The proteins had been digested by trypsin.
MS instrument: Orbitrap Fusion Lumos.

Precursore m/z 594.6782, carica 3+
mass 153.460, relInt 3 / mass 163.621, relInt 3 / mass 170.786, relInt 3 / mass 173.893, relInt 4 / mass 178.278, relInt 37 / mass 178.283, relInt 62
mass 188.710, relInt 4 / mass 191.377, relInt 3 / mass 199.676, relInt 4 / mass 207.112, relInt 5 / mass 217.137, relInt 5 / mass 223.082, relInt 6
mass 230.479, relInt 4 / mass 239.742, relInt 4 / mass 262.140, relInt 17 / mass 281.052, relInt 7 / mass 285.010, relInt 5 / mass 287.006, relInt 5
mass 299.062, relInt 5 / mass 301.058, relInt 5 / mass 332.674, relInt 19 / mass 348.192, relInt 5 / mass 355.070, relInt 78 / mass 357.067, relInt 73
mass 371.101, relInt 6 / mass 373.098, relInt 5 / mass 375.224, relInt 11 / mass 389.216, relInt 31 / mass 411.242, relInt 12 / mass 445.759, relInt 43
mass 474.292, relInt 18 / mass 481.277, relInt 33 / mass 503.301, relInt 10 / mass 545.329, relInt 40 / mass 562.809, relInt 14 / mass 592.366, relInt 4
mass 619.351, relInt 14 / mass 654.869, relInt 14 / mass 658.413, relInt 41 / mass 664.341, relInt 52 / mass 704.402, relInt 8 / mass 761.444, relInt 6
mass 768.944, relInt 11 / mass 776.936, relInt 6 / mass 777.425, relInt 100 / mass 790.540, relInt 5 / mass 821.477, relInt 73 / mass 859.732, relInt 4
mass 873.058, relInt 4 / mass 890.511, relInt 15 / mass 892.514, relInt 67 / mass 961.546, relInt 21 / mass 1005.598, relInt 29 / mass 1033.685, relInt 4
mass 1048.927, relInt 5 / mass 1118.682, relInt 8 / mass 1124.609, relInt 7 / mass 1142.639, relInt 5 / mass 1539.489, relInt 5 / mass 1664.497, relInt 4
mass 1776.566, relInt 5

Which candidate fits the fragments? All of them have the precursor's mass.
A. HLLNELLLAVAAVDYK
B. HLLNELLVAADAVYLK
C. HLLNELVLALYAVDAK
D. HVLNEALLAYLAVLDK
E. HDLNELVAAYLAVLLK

Option: D; peptide: HVLNEALLAYLAVLDK. Totals of matched b and y ions: 0 for A, 0 for B, 0 for C, 24 for D and 0 for E.

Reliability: 99%
Marked peaks: 777.425 is b7 | 821.477 is y7 | 892.514 is y8 | 664.341 is b6 | 445.759 is b8²⁺ | 658.413 is y6 | 545.329 is y5 | 481.277 is b9²⁺ | 389.216 is b7²⁺ | 1005.598 is y9 | 961.546 is b9 | 332.674 is b6²⁺ | 474.292 is y4 | 262.140 is y2 | 890.511 is b8 | 562.809 is b10²⁺ | 654.869 is b12²⁺ | 619.351 is b11²⁺ | 411.242 is y7²⁺ | 375.224 is y3 | 503.301 is y9²⁺ | 1118.682 is y10 | 704.402 is b13²⁺ | 1124.609 is b10 | 348.192 is LAY internal